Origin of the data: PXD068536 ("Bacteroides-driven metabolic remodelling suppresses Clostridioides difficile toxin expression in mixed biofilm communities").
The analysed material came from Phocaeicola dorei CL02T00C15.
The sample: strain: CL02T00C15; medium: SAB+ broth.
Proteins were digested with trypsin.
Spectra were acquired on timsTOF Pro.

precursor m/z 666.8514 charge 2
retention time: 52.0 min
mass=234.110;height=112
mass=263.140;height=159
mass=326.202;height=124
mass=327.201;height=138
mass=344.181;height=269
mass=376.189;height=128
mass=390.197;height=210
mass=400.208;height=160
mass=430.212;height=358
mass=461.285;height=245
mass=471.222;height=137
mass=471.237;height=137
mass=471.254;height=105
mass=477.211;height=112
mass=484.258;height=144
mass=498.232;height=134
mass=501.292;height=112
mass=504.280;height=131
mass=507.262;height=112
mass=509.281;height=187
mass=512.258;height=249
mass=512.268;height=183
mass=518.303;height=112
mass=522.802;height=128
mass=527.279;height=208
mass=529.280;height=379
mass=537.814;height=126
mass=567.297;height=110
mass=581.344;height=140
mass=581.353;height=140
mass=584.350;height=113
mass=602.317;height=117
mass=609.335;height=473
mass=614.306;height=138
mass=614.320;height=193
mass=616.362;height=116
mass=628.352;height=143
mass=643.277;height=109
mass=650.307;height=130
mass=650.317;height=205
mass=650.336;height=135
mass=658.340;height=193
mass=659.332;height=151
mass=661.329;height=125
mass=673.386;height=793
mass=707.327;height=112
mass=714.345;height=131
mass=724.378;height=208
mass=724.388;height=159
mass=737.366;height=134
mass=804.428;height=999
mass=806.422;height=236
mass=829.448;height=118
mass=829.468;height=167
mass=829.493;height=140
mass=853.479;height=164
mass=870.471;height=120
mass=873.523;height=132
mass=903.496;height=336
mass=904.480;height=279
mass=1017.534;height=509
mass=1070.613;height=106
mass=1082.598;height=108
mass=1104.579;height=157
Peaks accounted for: [(327.20, "int. LNV"), (390.20, "y3"), (430.21, "b4"), (509.28, "y9++"), (512.26, "b5-NH3"), (529.28, "b5"), (616.36, "y5"), (658.34, "precursor-NH3++"), (673.39, "y6"), (804.43, "y7"), (903.50, "y8"), (1017.53, "y9")]
Candidate peptides:
* AMLNVMGLIENK, 0.99
Mods: none
Formula: C57H101N15O17S2
Monoisotopic mass: 1331.6941 Da
Error: -4.4 ppm
Share of listed intensity explained: 36%
Bond coverage: 6 of 11
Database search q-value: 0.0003
From protein: 4-hydroxy-tetrahydrodipicolinate synthase (dapA, A0AAE4RZI4)
Neutral mass: 1331.688 Da
Order not shown by the fragments: A1-L3, E10-K12